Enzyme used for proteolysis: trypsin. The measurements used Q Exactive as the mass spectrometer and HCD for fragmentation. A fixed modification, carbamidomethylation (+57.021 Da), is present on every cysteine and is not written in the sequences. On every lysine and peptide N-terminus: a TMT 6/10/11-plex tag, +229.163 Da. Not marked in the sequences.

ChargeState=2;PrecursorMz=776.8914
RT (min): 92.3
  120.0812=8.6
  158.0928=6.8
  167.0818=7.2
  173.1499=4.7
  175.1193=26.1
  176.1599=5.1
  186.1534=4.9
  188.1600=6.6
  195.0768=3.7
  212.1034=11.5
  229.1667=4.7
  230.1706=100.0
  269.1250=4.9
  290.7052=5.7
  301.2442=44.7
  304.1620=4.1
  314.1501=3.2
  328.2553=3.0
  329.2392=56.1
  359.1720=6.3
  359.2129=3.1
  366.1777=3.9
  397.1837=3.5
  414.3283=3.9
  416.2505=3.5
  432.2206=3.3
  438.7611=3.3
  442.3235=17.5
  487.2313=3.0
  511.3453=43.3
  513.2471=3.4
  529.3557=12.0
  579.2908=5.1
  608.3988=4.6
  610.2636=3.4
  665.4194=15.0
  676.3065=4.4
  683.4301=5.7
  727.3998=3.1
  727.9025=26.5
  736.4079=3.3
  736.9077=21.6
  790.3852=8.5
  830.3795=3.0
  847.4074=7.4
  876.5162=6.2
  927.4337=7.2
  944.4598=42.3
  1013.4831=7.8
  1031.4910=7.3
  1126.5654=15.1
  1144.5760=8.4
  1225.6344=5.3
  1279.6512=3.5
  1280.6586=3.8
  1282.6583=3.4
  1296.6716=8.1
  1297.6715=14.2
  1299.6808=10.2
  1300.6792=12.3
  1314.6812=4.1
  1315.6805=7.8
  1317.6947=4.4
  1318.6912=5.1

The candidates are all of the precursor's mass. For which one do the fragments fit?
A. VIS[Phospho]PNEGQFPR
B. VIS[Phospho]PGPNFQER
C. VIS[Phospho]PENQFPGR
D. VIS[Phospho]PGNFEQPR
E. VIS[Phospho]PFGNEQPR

The peptide is VIS[Phospho]PGPNFQER (B).

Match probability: 99%
Fragment matches: 120.0812 = immonium F | 158.0928 = y1-NH3 | 175.1193 = y1 | 212.1034 = PN internal | 230.1706 = intact tag | 269.1250 = GPN internal | 301.2442 = a1 | 304.1620 = y2 | 329.2392 = b1 | 359.1720 = PNF internal | 366.1777 = PGPN internal | 414.3283 = a2 | 432.2206 = y3 | 442.3235 = b2 | 487.2313 = PNFQ internal | 511.3453 = b3-H3PO4 | 513.2471 = PGPNF internal | 579.2908 = y4 | 608.3988 = b4-H3PO4 | 665.4194 = b5-H3PO4 | 676.3065 = y5-NH3 | 727.9025 = p-H3PO4++ | 790.3852 = y6 | 830.3795 = y7-NH3 | 847.4074 = y7 | 876.5162 = b7-H3PO4 | 927.4337 = y8-NH3 | 944.4598 = y8 | 1013.4831 = y9-H3PO4 | 1126.5654 = y10-H3PO4